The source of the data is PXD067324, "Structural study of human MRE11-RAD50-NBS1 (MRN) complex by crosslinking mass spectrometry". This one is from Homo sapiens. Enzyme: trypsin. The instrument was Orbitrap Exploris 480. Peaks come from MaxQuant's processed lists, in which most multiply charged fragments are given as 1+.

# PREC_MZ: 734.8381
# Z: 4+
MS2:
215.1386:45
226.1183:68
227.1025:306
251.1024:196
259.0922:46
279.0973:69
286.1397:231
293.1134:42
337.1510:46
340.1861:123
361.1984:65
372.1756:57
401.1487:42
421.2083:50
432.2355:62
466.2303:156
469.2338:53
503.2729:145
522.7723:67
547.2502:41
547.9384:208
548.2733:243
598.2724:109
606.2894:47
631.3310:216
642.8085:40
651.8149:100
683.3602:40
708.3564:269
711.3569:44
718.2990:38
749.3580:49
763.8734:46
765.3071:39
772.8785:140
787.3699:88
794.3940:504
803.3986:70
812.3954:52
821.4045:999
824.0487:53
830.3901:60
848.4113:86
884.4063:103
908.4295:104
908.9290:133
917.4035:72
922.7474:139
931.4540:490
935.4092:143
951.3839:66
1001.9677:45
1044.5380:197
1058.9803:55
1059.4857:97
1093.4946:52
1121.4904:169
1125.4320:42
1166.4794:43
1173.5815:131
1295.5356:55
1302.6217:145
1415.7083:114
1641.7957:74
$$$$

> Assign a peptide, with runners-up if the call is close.
GLDYENKDWC[+71.0371]PELEELHYQAAWR
Probability correct: 90%

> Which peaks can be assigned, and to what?
internal PE	227.1025
internal DY-CO	251.1024
internal EE	259.0922
internal DY	279.0973
b3	286.1397
internal YE	293.1134
internal PEL	340.1861
y2	361.1984
internal ELE	372.1756
internal C[+71.0371]PE	401.1487
y3	432.2355
y7++	466.2303
y4	503.2729
y8++	522.7723
y13+++	547.9384
y13+++ iso1	548.2733
internal PELEE	598.2724
y5	631.3310
y10-H2O++	642.8085
y10++	651.8149
y11++	708.3564
internal PELEEL	711.3569
y12-H2O++	763.8734
y12++	772.8785
y6	794.3940
y13-H2O++	812.3954
y13++	821.4045
y20+++	884.4063
y14++	908.4295
y14++ iso1	908.9290
b8-H2O	917.4035
y21+++	922.7474
y7	931.4540
b8	935.4092
y8	1044.5380
y16++	1058.9803
y16++ iso1	1059.4857
a9	1093.4946
b9	1121.4904
y9	1173.5815
b10	1295.5356
y10	1302.6217
y11	1415.7083
y13	1641.7957